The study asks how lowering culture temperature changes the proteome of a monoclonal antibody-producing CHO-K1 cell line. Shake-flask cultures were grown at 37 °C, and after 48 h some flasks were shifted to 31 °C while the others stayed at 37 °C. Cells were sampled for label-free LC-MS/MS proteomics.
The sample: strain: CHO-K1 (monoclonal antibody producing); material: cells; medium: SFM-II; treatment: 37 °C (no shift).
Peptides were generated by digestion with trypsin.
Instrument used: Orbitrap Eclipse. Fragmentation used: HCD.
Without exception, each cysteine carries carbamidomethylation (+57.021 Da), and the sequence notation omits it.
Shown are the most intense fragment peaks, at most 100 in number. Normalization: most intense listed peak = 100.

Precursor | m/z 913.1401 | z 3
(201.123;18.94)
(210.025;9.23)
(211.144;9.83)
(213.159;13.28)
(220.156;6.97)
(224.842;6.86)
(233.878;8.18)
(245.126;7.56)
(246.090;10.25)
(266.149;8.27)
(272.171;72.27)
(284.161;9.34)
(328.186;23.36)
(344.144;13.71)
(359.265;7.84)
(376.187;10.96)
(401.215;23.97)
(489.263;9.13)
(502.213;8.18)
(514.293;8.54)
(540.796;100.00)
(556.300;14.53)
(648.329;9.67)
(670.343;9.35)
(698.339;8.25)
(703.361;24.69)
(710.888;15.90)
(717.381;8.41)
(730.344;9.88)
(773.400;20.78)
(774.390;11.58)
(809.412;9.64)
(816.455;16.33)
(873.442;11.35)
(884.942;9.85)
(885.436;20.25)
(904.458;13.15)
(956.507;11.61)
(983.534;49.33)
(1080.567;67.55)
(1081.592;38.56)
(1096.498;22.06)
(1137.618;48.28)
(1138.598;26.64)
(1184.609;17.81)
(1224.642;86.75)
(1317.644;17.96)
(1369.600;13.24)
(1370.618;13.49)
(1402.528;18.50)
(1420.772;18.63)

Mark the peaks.
211.144 -> internal PL; 213.159 -> b2; 266.149 -> internal PVS-H2O; 272.171 -> y2; 284.161 -> internal PVS; 328.186 -> b3; 344.144 -> internal DLD; 376.187 -> internal LDF; 401.215 -> y3; 514.293 -> y4; 540.796 -> y9^2+; 556.300 -> b5; 703.361 -> b6; 710.888 -> y13^2+; 773.400 -> y6; 816.455 -> b7; 873.442 -> y16-H2O^2+; 956.507 -> b9-H2O; 983.534 -> y8; 1080.567 -> y9; 1137.618 -> y10; 1184.609 -> b11-H2O; 1224.642 -> y11; 1317.644 -> b12; 1420.772 -> y13

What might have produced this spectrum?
{"LVDLDFLGTLDDPVSGPPLCVLEPR": "secure, 99%"}

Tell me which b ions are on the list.
b2, b3, b5, b6, b7 and b12.

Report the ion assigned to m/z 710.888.
Assignment for m/z 710.888: y13^2+, i.e. the last 13 residues (PVSGPPLCVLEPR), charge 2+.